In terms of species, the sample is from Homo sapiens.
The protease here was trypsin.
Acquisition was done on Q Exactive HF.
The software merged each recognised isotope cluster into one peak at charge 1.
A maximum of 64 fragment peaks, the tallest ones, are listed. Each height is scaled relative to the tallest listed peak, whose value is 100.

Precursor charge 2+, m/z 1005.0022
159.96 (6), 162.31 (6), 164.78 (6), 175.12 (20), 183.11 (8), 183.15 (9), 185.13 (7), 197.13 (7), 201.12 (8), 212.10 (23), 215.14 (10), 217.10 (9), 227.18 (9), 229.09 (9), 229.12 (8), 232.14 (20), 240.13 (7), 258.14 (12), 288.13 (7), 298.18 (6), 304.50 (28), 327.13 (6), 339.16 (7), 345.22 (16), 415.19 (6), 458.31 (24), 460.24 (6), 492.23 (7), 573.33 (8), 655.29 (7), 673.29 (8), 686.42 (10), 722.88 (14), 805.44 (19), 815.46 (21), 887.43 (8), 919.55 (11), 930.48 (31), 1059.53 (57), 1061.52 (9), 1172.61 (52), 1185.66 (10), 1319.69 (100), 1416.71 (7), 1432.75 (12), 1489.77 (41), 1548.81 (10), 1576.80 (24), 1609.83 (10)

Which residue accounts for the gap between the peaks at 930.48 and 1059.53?
The spacing of 129.05 matches glutamate (E), whose residue mass is 129.04.

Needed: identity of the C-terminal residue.
That is arginine (R).

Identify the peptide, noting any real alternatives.
FGNNSGLFLEDELDIIGR
Conf.: 0.99
Not ruled out: nothing close

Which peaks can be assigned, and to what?
y1 175.12, int. LD-CO 201.12, int. II 227.18, int. NN 229.09, int. LD 229.12, y2 232.14, int. SGL-H2O 240.13, int. SGL 258.14, y3 345.22, y4 458.31, y5 573.33, b7-NH3 673.29, y6 686.42, y7 815.46, y8 930.48, y9 1059.53, b10-H2O 1061.52, y10 1172.61, y11 1319.69, y12 1432.75, y13 1489.77, y14 1576.80

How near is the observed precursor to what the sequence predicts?
Since the calculated m/z is 1005.0024, the error works out to -0.2 ppm.

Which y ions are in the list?
y1, y2, y3, y4, y5, y6, y7, y8, y9, y10, y11, y12, y13 and y14.

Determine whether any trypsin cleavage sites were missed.
Zero.

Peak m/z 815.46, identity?
Ion: y7. m/z: 815.46. Corresponds to the last 7 residues (ELDIIGR), charge 1+.